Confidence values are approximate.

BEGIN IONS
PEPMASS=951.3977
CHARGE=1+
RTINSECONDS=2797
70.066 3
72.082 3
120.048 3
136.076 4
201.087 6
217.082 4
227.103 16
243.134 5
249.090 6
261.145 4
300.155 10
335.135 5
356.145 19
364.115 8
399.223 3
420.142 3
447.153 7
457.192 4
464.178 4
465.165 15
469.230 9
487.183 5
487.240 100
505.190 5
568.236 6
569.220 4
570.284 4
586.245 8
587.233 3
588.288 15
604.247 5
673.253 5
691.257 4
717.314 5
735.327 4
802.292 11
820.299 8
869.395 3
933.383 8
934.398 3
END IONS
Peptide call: SEM[+15.9949]TPEEL 0.99
Backbone bonds with an ion: 5 of 7 | Protein match: Small nuclear ribonucleoprotein Sm D2 (SNRPD2, P62316) | Residues: 9-16 | Species: Homo sapiens | Precursor neutral mass: 950.390 Da
Fragment assignments: 487.240 is y4, 356.145 is PEE internal, 227.103 is PE internal, 465.165 is b4, 588.288 is y5, 802.292 is b7-H2O, 469.230 is y4-H2O, 364.115 is b3, 820.299 is b7, 933.383 is precursor-H2O, 447.153 is b4-H2O, 249.090 is M[+15.9949]T internal, 243.134 is y2-H2O, 717.314 is y6-H2O, 673.253 is b6-H2O, 735.327 is y6, 217.082 is b2, 261.145 is y2, 691.257 is b6, 457.192 is TPEE internal, 70.066 is Imm-P

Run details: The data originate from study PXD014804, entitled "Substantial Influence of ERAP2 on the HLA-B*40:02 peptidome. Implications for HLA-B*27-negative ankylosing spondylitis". Species: Homo sapiens. The sample: strain: HMy2.C1R transfected with HLA-B*40:02; material: B lymphoblastoid cells; extract: HLA class I-bound peptides (W6/32 immunoaffinity, acid elution). Which protease was used? None; the peptides were measured undigested. The peptide ions were fragmented by HCD; the mass spectrometer was Q Exactive.